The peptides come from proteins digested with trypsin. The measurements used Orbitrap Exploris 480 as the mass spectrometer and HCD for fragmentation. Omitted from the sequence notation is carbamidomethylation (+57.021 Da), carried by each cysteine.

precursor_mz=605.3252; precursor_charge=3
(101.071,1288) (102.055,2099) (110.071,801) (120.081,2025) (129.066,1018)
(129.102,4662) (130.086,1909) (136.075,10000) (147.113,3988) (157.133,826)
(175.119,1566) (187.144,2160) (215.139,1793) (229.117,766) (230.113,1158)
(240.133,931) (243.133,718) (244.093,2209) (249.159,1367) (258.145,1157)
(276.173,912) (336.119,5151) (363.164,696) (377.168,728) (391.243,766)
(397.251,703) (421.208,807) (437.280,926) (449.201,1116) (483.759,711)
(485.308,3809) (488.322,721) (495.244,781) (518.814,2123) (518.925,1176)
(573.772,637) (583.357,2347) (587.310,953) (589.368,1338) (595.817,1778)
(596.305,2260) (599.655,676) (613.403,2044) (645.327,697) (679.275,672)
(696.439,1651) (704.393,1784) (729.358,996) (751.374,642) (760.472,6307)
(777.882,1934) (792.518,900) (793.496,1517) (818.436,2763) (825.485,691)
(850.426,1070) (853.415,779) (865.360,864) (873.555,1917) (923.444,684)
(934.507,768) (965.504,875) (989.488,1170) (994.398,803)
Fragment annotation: 147.113 y1 +K; 989.488 y9; 495.244 y9++; 583.357 b5; 696.439 b6 +L; 825.485 b7 +E; 129.102 y1-H2O; 130.086 y1-NH3; 258.145 y2-H2O; 599.655 precursor-NH3+++; 102.055 Imm-E
Peptide matches:
- RIIAELEGDADKNLEK	highly likely, 90%
Molecular formula: C77H132N22O28
Precursor error: -2.4 ppm
Explained intensity: 20%
Cleavages seen: 4 of 15
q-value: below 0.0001
Order not fixed by the main ion series: R1-E5, G8-E15